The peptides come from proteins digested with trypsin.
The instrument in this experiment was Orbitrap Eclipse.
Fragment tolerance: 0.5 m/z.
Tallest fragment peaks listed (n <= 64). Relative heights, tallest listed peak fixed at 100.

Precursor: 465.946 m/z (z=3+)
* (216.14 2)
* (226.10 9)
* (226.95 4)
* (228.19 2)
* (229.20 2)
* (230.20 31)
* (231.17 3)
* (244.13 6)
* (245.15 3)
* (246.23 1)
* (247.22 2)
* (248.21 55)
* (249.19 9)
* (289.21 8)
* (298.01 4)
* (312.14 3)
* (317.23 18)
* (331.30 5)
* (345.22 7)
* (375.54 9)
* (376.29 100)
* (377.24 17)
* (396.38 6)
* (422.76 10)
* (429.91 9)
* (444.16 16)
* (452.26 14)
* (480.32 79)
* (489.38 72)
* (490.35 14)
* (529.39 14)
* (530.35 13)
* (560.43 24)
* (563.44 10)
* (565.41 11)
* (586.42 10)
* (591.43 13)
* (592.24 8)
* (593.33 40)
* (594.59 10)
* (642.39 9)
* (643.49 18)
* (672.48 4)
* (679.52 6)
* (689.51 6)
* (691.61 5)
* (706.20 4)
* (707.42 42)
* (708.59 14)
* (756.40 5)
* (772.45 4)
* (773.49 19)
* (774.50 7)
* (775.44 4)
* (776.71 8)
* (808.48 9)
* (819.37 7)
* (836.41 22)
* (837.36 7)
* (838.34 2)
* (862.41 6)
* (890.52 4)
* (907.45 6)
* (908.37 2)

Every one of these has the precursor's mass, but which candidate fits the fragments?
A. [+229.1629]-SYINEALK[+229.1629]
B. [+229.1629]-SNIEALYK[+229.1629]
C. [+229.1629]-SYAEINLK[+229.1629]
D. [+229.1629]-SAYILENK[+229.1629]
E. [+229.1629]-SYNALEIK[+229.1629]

[+229.1629]-SYINEALK[+229.1629], listed as A. Matched b and y ions per candidate: 12 for A, 2 for B, 6 for C, 3 for D and 7 for E.

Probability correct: 99%
Fragment assignments: 289.21 -> a1, 317.23 -> b1, 376.29 -> y1, 377.24 -> y1 13C, 452.26 -> a2, 480.32 -> b2, 489.38 -> y2, 490.35 -> y2 13C, 560.43 -> y3, 565.41 -> a3, 593.33 -> b3, 672.48 -> y4-NH3, 689.51 -> y4, 707.42 -> b4, 708.59 -> b4 13C, 836.41 -> b5, 837.36 -> b5 13C, 907.45 -> b6, 908.37 -> b6 13C